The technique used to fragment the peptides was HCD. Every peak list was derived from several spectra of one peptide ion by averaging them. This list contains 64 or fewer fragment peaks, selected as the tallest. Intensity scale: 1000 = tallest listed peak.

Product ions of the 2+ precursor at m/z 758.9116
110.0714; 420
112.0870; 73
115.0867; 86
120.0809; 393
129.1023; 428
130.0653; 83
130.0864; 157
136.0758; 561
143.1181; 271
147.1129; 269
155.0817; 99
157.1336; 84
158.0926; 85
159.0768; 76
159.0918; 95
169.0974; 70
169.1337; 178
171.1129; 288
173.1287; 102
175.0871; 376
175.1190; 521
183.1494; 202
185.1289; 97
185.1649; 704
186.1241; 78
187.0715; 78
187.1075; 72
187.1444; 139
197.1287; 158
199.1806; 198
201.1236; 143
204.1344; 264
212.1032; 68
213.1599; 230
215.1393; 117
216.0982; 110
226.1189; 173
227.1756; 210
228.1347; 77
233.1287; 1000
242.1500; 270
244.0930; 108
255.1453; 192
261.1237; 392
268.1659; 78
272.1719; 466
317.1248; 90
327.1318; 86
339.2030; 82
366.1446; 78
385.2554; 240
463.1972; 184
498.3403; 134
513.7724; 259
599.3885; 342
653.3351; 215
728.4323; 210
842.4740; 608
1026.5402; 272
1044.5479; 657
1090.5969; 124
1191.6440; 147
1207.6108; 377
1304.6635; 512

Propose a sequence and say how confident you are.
{"VIPYW[Oxidation]NETILPR": 0.99}

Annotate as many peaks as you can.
{"R-NH3 immonium": 112.0870, "Y immonium": 136.0758, "y1-NH3": 158.0926, "W immonium": 159.0918, "y1": 175.1190, "a2": 185.1649, "TI-CO internal": 187.1444, "TI-H2O internal": 197.1287, "IL-CO internal": 199.1806, "b2": 213.1599, "TI internal": 215.1393, "NE-CO internal": 216.0982, "IL internal": 227.1756, "PY-CO internal": 233.1287, "NE internal": 244.0930, "y2-NH3": 255.1453, "PY internal": 261.1237, "y2": 272.1719, "W[Oxidation]N internal": 317.1248, "YW[Oxidation] internal": 366.1446, "y3": 385.2554, "PYW[Oxidation] internal": 463.1972, "y4": 498.3403, "y8-H2O++": 513.7724, "y5": 599.3885, "y6": 728.4323, "y7": 842.4740, "y8-H2O": 1026.5402, "y8": 1044.5479, "y9": 1207.6108, "y10": 1304.6635}

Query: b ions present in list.
b2.